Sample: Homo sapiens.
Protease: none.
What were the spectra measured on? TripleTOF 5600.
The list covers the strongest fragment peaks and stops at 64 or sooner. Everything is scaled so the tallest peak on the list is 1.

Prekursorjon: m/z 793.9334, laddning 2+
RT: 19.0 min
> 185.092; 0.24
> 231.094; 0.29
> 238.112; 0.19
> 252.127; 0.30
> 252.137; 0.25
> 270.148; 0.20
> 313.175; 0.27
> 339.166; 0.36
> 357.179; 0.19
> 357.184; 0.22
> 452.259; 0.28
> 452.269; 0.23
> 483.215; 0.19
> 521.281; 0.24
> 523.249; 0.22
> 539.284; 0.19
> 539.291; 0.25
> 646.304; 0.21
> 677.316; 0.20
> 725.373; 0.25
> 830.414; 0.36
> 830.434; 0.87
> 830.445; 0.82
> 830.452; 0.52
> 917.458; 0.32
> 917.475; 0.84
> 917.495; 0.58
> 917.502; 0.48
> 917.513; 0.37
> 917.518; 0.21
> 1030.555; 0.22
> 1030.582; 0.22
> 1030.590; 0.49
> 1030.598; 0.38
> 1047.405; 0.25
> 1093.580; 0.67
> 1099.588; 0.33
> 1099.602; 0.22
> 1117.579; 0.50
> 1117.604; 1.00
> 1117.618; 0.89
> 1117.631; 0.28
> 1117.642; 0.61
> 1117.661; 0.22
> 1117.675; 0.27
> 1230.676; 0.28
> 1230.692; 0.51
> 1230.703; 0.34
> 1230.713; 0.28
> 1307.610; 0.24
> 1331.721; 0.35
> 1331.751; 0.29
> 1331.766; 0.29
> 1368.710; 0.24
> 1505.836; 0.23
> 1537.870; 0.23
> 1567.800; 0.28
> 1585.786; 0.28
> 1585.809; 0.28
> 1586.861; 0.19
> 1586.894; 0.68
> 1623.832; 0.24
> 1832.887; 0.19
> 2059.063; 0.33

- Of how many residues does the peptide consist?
  The peptide has 16 residues.

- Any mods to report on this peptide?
  No, there is none to report.

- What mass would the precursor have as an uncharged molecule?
  1585.852 Da, which is the difference m/z − 1.00728 multiplied by 2.

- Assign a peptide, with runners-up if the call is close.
    SPATLSLSPGERATLS (0.99)

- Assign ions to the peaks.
  830.43: y(8); 917.48: y(9) +S; 1030.56: y(10) +L; 1117.58: y(11) +S; 1230.68: y(12) +L; 1331.72: y(13) +T; 185.09: b(2) +SP; 357.18: b(4) +AT; 1368.71: b(14); 1099.59: y(11)-18; 339.17: b(4)-18; 452.26: b(5)-18; 539.28: b(6)-18; 1586.86: prec; 252.14: internal PAT-18; 270.15: internal PAT; 357.18: internal ERA

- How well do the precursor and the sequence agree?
  Using the theoretical m/z of 793.9229, one obtains an error of +13.3 ppm.

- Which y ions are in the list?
  y8, y9, y10, y11, y12 and y13.